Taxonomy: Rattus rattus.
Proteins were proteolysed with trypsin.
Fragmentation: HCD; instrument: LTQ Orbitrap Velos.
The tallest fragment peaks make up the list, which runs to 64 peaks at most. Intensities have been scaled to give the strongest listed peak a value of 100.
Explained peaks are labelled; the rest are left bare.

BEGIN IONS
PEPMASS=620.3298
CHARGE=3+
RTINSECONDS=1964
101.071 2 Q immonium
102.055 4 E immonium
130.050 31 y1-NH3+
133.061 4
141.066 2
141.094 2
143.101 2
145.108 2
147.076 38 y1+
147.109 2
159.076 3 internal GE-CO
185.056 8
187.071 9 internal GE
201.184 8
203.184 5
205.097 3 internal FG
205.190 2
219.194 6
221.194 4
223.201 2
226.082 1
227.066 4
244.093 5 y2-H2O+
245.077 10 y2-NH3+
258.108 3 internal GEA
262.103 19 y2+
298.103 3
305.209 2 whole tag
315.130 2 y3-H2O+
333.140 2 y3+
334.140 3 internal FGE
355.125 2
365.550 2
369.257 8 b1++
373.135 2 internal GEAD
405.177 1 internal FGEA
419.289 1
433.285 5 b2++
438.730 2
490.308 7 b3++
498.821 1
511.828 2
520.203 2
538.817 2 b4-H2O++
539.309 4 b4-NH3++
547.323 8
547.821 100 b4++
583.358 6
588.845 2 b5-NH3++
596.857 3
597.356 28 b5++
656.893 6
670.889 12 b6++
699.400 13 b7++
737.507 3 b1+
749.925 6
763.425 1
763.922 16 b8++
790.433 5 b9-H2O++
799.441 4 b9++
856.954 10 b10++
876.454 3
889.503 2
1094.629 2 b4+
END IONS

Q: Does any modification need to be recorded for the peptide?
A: Yes: an iTRAQ 8-plex tag on the N-terminus and an iTRAQ 8-plex tag on K1.

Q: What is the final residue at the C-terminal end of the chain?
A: The residue is glutamine (Q).

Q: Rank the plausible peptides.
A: (+304.21)-K(+304.21)QNDVFGEADQ [very high, 99%]

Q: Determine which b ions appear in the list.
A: b1, b2, b3, b4, b5, b6, b7, b8, b9 and b10.

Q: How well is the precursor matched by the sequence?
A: Theoretical m/z 620.3300; mass error -0.3 ppm.

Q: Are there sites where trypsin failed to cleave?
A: Missed after K1; count 1.

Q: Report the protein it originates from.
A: Rab GDP dissociation inhibitor alpha (Gdi1, P50398, Rattus norvegicus), residues 437 to 447.